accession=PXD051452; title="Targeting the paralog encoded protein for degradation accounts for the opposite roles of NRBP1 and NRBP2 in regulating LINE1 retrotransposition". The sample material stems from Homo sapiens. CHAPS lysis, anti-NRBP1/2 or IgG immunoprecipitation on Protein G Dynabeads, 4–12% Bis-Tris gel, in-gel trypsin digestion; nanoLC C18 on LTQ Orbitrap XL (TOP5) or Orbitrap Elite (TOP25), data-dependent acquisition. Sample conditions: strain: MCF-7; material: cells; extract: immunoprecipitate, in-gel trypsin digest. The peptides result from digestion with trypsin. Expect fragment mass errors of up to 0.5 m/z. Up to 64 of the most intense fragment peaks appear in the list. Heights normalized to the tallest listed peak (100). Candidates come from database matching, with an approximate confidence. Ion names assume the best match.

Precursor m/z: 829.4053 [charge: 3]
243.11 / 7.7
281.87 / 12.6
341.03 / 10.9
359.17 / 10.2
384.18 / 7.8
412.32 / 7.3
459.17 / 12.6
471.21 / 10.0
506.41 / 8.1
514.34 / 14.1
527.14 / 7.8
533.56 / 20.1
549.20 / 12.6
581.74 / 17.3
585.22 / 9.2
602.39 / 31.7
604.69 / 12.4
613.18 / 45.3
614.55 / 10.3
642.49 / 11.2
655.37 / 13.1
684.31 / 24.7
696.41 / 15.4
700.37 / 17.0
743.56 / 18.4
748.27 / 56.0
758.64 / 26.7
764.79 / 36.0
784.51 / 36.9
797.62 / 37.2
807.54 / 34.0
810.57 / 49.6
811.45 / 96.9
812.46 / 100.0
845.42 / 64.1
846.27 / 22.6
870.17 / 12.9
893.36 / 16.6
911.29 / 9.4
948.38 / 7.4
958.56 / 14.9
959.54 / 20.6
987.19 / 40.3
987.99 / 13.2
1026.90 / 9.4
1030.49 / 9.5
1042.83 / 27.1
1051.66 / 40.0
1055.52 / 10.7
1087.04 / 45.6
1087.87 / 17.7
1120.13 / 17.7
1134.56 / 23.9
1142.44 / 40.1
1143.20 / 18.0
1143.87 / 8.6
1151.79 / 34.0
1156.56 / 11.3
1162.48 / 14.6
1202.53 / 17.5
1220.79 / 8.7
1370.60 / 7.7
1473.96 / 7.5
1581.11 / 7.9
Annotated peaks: 748.27 (y7); 845.42 (y8); 958.56 (y9); 1202.53 (y11); 987.19 (y18^2+); 1051.66 (y19^2+); 1087.04 (y20^2+); 810.57 (y22^3+); 514.34 (b5); 613.18 (b6); 684.31 (b7); 1156.56 (b11); 764.79 (b14^2+); 870.17 (b16^2+); 1026.90 (b19^2+); 1120.13 (b21^2+); 359.17 (y3-H2O); 812.46 (b15-H2O^2+); 585.22 (a6); 1055.52 (b10 or b20^2+); 846.27 (y8 isotope)
Top candidate: GKQAEVANQETKEDLPAENGETK
Conf.: confident, 99%
Modified residues: none; Calculated mass: 2485.1932 Da; Share of listed intensity explained: 45%; Source protein: Non-histone chromosomal protein HMG-14 (HMGN1, P05114); Residues: 60-82; Species: Homo sapiens